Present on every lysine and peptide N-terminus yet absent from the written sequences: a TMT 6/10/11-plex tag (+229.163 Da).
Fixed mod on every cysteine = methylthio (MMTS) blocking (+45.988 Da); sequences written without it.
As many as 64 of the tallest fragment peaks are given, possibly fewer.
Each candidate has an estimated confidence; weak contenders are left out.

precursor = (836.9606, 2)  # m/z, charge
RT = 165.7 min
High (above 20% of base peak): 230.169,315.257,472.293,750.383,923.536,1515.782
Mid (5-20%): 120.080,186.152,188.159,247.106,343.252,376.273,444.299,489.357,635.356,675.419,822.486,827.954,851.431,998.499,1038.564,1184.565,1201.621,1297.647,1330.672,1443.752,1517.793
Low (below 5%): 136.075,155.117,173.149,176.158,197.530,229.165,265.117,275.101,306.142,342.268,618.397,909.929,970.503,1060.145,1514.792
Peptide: IEYDTFGELK
Posterior probability: 0.99
Formula: C72[13C]8H123N13[15N]2O23
Calculated monoisotopic mass: 1671.9125 Da
Precursor mass error: -3.5 ppm
Share of listed intensity explained: 79%
Backbone bonds with an ion: 9 of 9
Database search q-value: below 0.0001
Protein's organism: Rattus norvegicus
Precursor neutral mass: 1671.907 Da
Order not shown by the fragments: none
Annotation: {"376.273": "y1", "489.357": "y2", "618.397": "y3", "675.419": "y4", "822.486": "y5", "923.536": "y6", "1038.564": "y7", "1201.621": "y8", "1330.672": "y9", "343.252": "b1", "472.293": "b2", "635.356": "b3", "750.383": "b4", "851.431": "b5", "998.499": "b6", "1184.565": "b8", "1297.647": "b9", "315.257": "a1", "444.299": "a2", "970.503": "a6", "827.954": "precursor-H2O^2", "306.142": "internal TFG", "120.080": "Imm-F", "136.075": "Imm-Y", "230.169": "tag ion"}

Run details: Species listed for the study: Mus musculus and Rattus norvegicus. The sample was digested using trypsin. What were the spectra measured on? Q Exactive HF.